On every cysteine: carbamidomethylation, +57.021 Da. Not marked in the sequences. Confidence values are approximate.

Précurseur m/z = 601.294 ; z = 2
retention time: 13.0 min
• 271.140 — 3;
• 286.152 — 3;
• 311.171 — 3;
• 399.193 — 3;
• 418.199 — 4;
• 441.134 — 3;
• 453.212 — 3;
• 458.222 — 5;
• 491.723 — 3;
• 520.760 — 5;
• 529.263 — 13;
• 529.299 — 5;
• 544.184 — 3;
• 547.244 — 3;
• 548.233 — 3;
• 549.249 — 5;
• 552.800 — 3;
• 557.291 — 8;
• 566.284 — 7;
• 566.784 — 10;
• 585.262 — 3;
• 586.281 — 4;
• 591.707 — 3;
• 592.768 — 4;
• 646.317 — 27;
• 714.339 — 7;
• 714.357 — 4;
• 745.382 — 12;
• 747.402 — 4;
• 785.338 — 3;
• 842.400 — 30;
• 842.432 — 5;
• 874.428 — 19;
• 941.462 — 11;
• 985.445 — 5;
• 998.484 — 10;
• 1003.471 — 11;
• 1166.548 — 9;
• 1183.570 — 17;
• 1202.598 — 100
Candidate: KAQ[Deamidated]AEGQQVGNA [strong, 85%]
Modified residues: deamidation on Q3; Elemental formula: C48H80N16O20; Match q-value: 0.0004; Protein: Protein-export protein SecB (secB, B8GW20); Species: Caulobacter vibrioides; Observed mass: 1200.573 Da; Stretches of unproven order: K1-E5, N11-A12
Fragment ions:
271.140 → int VGN
311.171 → b3-18
529.263 → b5
586.281 → b6
714.339 → b7
785.338 → y8-17
842.400 → b8
941.462 → b9
998.484 → b10

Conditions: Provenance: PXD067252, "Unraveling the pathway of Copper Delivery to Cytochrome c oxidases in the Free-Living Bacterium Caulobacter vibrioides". The biological source of the sample is Caulobacter vibrioides NA1000. Experimental condition: strain: NA1000; material: whole cells. Digestion protease: trypsin. The experiment used timsTOF Pro as its mass spectrometer.